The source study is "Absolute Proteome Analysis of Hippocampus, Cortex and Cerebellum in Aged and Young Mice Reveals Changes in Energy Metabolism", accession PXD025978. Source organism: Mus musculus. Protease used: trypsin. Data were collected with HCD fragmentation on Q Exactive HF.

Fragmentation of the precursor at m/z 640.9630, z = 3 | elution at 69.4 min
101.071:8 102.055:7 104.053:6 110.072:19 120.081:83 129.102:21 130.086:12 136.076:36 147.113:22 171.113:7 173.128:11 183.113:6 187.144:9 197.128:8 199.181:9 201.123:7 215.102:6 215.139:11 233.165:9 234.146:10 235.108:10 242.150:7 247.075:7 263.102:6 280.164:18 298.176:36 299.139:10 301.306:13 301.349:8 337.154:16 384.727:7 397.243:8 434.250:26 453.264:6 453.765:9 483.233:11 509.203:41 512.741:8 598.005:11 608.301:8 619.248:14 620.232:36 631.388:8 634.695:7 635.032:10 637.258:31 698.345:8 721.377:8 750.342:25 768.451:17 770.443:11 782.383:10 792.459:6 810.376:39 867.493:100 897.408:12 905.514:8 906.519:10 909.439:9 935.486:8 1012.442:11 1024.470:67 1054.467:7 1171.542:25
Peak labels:
147.113 → y1 +K
234.146 → y2 +S
337.154 → y3 +C
509.203 → y5 +GD
637.258 → y6 +Q
750.342 → y7 +L
897.408 → y8 +F
1012.442 → y9 +D
483.233 → b3 +YYR
810.376 → b6 +PTE
909.439 → b7 +V
1024.470 → b8 +D
512.741 → b8(2+)
1171.542 → b9 +F
129.102 → y1-H2O
130.086 → y1-NH3
619.248 → y6-H2O
620.232 → y6-NH3
299.139 → a2
782.383 → a6
215.102 → internal-VD
235.108 → internal-DF-CO
242.150 → internal-LQ
263.102 → internal-DF
101.071 → imm(Q)
102.055 → imm(E)
120.081 → imm(F)
136.076 → imm(Y)
Candidate: YYRPTEVDFLQGDCSK
Estimated confidence: 99%
Other possibilities: none close
Intensity explained: 56%; Backbone bonds with an ion: 10 of 15; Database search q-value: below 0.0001; Source protein: GDP-mannose 4,6 dehydratase (Gmds, Q8K0C9); Organism: Mus musculus; Order not shown by the fragments: Y1-R3, P4-E6, G12-D13